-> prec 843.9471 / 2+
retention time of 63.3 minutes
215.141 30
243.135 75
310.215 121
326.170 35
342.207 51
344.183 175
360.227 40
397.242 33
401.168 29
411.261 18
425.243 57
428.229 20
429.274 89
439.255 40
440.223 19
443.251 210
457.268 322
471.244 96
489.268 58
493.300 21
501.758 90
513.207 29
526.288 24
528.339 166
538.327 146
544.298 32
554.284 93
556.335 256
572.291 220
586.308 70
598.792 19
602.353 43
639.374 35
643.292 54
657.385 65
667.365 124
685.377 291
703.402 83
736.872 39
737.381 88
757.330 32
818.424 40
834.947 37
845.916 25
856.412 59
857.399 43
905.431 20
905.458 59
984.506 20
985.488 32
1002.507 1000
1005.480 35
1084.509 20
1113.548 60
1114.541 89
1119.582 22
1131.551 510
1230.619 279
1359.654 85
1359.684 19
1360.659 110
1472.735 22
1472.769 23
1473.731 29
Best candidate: ITLEVEPSDTIENVK (99%)
Modifications: none | Molecular formula: C73H123N17O28 | Precursor mass error: +4.3 ppm | Bonds covered: 11 of 14 | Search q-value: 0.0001 | Neutral mass: 1685.880 Da | Peptide ends: one end was not made by the enzyme | Order taken from the database: I1-T2, N13-K15
Peak identities: 1002.507 (y9) | 1131.551 (y10) | 457.268 (b4) | 685.377 (b6) | 1230.619 (y11) | 556.335 (b5) | 443.251 (int. TLEV) | 344.183 (int. TLE) | 528.339 (a5) | 538.327 (b5-H2O) | 667.365 (b6-H2O) | 310.215 (b3-H2O) | 1360.659 (y12 isotope) | 471.244 (int. LEVE) | 501.758 (y9^2+) | 1114.541 (y10-NH3) | 429.274 (a4) | 1359.654 (y12) | 703.402 (y6) | 243.135 (int. LE) | 657.385 (a6) | 1113.548 (y10-H2O) | 905.458 (y8) | 489.268 (y4) | 643.292 (int. PSDTIE) | 602.353 (y5) | 360.227 (y3) | 818.424 (y7) | 439.255 (b4-H2O) | 736.872 (y13^2+) | 834.947 (parent-H2O^2+) | 326.170 (int. VEP) | 985.488 (y9-NH3) | 215.141 (b2) | 1473.731 (y13 isotope) | 401.168 (int. PSDT) | 1472.735 (y13) | 984.506 (b9)

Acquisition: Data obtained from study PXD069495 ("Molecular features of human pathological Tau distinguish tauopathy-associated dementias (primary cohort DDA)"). The sample material stems from Homo sapiens. Sample details: material: cerebral cortex; clinical group: Alzheimer disease; extract: sarkosyl-insoluble fraction. The protein sample was treated with trypsin for digestion. Acquisition was done on timsTOF Pro.